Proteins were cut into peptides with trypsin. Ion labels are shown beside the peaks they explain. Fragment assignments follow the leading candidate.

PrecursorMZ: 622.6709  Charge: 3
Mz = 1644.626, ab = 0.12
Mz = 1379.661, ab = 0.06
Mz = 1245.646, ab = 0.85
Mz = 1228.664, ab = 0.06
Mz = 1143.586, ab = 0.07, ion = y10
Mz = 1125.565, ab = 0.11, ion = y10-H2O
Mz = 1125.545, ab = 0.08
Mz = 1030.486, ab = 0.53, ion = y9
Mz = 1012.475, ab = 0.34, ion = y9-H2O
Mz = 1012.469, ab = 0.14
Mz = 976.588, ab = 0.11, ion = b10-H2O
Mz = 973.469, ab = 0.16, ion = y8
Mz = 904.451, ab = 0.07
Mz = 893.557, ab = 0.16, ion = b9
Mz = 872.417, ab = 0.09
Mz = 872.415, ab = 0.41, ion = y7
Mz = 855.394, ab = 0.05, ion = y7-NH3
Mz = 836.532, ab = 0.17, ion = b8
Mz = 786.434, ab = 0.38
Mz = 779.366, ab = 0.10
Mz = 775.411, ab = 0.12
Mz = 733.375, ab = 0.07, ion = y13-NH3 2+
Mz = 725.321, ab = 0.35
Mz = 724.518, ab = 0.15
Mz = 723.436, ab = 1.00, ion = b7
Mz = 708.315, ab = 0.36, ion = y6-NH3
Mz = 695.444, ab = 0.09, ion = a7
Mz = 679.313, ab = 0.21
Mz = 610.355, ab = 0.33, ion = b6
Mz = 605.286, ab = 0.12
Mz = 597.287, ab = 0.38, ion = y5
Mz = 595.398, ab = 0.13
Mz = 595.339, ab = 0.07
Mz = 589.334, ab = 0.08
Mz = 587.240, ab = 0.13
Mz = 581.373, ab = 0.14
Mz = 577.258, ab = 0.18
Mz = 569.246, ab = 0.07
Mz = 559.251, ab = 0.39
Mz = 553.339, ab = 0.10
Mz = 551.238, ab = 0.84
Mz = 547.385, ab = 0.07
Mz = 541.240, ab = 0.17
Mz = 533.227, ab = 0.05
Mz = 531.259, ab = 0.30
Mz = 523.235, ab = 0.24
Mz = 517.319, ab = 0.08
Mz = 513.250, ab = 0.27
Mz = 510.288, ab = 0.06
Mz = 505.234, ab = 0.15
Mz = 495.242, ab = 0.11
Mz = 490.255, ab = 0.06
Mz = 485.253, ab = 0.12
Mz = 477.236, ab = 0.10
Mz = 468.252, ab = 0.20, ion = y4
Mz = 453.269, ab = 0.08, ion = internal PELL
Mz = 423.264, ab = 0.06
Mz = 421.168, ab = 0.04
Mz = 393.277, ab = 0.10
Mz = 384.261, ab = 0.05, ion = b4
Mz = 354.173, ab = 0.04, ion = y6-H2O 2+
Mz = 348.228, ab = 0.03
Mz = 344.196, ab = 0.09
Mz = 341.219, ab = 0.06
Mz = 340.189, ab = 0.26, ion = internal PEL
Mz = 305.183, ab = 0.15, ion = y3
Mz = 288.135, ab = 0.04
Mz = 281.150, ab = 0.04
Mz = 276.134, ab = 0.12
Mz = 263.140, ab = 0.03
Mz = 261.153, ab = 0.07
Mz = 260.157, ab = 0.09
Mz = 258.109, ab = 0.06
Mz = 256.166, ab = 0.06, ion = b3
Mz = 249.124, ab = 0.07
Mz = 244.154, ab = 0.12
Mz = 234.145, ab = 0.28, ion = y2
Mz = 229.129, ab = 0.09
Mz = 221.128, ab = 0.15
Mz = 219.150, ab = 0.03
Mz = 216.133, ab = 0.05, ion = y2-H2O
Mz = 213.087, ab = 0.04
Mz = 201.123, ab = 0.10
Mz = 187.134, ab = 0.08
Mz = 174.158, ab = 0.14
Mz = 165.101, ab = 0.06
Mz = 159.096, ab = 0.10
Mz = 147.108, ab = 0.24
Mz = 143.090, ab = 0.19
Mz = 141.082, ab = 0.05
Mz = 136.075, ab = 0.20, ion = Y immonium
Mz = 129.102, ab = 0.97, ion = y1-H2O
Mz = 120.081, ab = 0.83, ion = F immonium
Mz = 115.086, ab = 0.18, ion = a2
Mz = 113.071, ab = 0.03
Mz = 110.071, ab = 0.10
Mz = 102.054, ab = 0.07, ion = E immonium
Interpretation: AALKPELLGTFQEYASK (prob. 99%)
Modifications: none; Theoretical neutral mass: 1864.9935 Da; Backbone bonds with an ion: 11 of 16; Observed mass: 1864.991 Da; Residues the ladder does not order: A1-L3, P5-E6, F11-Q12, S16-K17